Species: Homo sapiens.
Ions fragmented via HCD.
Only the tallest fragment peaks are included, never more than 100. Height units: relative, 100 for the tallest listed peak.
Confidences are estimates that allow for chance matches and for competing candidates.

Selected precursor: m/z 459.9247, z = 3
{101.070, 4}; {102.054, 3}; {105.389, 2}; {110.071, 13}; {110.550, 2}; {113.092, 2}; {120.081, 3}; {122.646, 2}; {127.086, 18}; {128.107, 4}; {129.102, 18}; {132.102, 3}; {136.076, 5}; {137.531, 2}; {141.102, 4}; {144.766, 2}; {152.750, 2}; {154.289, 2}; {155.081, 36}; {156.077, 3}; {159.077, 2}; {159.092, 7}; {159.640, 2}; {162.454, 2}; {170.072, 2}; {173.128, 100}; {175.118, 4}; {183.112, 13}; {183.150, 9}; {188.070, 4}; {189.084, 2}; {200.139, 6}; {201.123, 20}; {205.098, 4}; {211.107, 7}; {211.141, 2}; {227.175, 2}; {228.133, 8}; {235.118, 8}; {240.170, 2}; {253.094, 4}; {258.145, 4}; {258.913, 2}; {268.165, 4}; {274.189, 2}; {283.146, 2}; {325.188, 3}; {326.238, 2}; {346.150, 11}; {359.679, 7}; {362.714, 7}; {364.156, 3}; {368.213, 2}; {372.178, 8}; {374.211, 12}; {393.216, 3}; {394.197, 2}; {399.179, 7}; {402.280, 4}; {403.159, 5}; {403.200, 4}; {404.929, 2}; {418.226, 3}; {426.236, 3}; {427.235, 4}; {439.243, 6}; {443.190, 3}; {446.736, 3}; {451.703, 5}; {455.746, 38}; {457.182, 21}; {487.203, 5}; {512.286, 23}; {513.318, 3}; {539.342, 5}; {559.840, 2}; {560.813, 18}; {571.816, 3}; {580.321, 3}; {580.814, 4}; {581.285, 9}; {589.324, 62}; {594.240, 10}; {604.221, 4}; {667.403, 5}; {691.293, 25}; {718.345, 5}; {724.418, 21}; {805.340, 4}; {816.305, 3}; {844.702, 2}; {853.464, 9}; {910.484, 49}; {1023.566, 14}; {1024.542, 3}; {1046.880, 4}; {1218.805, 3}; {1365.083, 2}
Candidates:
* TVGPLGEGGAHKVR 0.99
Formula: C59H100N20O18 | Calculated monoisotopic mass: 1376.7524 Da | Mass error: -0.1 ppm | Observed mass: 1376.752 Da | Residues whose order the peaks leave open: T1-V2, G9-A10
Matched peaks: 102.054 imm E, 110.071 imm H, 127.086 int(GP-CO), 155.081 int(GP), 173.128 a(2), 175.118 y(1), 183.112 b(2)-H2O, 201.123 b(2), 258.145 b(3), 268.165 int(GPL), 274.189 y(2), 325.188 int(GPLG), 362.714 y(7)²⁺, 374.211 y(11)³⁺, 393.216 y(12)³⁺, 402.280 y(3), 418.226 y(8)-H2O²⁺, 427.235 y(8)²⁺, 446.736 y(9)-H2O²⁺, 455.746 y(9)²⁺, 512.286 y(10)²⁺, 539.342 y(4), 560.813 y(11)²⁺, 580.321 y(12)-H2O²⁺, 580.814 y(12)-NH3²⁺, 589.324 y(12)²⁺, 667.403 y(6), 724.418 y(7), 853.464 y(8), 910.484 y(9), 1023.566 y(10)